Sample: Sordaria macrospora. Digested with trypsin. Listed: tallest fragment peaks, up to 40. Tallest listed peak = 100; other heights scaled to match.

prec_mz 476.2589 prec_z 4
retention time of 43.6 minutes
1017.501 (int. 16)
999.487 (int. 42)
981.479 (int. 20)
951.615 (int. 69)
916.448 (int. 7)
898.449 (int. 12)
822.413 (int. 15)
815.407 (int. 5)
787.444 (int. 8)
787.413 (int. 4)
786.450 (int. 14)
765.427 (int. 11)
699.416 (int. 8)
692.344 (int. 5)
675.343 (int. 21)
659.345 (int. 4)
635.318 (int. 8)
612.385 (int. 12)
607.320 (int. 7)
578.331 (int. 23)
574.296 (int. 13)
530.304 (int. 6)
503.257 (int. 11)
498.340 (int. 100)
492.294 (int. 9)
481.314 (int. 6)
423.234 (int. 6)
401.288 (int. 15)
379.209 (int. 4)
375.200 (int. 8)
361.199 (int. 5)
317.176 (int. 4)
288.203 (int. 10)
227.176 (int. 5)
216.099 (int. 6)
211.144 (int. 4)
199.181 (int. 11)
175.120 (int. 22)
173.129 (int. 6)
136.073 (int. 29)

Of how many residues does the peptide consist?
It contains 17 residues.

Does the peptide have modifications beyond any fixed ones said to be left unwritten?
No modification to report.

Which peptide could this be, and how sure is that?
1) KSHLDSFTTVSSNPLLR: high, 99%

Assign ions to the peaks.
175.12 -> y1 | 199.18 -> internal LL-CO | 211.14 -> internal PL | 227.18 -> internal LL | 288.20 -> y2 | 401.29 -> y3 | 481.31 -> y4-NH3 | 498.34 -> y4 | 612.39 -> y5 | 699.42 -> y6 | 786.45 -> y7 | 787.41 -> a7 | 815.41 -> b7 | 898.45 -> b8-H2O | 916.45 -> b8 | 999.49 -> b9-H2O | 1017.50 -> b9
Another precursor seems to contribute: HLQIIYEINQR (3+), giving 379.21 -> b3 | 492.29 -> b4 | 530.30 -> y4 | 659.35 -> y5 | 822.41 -> y6